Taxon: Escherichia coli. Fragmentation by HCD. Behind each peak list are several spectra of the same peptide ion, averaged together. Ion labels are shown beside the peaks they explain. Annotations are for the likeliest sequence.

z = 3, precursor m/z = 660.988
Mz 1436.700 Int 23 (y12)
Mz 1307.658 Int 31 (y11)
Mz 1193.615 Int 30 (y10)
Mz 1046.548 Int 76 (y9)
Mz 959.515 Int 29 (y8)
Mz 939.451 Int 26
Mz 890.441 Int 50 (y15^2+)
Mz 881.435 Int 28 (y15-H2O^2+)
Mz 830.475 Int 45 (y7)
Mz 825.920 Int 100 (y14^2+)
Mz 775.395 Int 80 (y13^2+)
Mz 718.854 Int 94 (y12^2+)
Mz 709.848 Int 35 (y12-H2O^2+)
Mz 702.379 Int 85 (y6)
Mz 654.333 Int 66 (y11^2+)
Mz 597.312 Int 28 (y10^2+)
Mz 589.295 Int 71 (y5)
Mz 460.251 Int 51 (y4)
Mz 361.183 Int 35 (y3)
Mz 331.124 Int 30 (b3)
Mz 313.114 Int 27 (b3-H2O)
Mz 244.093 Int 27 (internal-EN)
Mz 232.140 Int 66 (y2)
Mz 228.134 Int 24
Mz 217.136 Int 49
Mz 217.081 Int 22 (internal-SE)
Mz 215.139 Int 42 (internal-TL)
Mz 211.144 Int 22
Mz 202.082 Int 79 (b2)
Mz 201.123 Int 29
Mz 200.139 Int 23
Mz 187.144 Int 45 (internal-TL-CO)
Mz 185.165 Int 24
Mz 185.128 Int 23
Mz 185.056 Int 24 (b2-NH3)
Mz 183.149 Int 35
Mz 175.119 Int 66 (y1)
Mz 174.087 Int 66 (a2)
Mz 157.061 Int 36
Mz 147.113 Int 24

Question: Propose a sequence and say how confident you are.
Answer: NSETLENFSEKLEVEGR
Confidence: secure, 99%